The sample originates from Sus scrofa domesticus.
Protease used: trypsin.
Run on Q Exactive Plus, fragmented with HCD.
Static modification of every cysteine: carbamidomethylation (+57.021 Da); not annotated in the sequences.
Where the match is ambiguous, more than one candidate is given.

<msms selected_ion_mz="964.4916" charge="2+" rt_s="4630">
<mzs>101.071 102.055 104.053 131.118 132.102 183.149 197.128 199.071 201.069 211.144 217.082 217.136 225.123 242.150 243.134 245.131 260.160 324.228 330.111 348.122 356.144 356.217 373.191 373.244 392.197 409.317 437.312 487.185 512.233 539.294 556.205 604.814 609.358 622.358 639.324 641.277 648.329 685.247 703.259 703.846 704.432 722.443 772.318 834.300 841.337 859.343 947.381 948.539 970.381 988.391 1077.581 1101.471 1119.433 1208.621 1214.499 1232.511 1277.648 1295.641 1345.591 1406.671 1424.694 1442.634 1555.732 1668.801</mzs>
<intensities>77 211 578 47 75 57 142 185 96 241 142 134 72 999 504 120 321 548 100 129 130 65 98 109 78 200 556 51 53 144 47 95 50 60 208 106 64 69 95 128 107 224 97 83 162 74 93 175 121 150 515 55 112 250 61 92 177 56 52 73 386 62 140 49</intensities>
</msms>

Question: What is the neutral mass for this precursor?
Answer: M = (m/z − 1.00728) × 2 = 1926.969 Da.

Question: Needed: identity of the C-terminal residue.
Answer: Leucine or isoleucine, written L/I.

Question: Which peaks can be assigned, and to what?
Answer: 132.102 = y1 +L; 260.160 = y2 +Q; 373.244 = y3 +L; 211.144 = b2 +IP; 324.228 = b3 +L; 437.312 = b4 +I; 722.443 = b7 +PST; 948.539 = b9 +PE; 1077.581 = b10 +E; 1208.621 = b11 +M; 1295.641 = b12 +S; 1424.694 = b13 +E; 1555.732 = b14 +M; 242.150 = y2-H2O; 243.134 = y2-NH3; 356.217 = y3-NH3; 704.432 = b7-H2O; 1277.648 = b12-H2O; 183.149 = a2; 409.317 = a4; 199.071 = SE-H2O internal; 217.082 = SE internal; 217.136 = ML-CO internal; 245.131 = ML internal; 330.111 = EMS-H2O internal; 348.122 = EMS internal; 356.144 = PEE internal; 373.191 = MLQ internal; 487.185 = PEEM internal; 512.233 = PSTPE internal; 609.358 = PLIPST internal; 641.277 = PSTPEE internal; 703.259 = PEEMSE internal; 101.071 = imm Q; 102.055 = imm E; 104.053 = imm M

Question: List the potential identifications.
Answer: IPLIPSTPEEMSEMLQL
Confidence: 90%
Not ruled out: PILIPSTPEEMSEMLQL, probability 5%
These differ by one swap of neighbours.

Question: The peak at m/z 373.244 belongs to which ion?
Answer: m/z 373.244 corresponds to y3, i.e. the last 3 residues (LQL), charge 1+.

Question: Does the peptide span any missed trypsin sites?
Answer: No site was missed.

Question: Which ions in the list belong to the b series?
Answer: b2, b3, b4, b7, b9, b10, b11, b12, b13 and b14.

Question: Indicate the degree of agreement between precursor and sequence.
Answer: Calculated m/z 964.4914 implies an error of +0.2 ppm.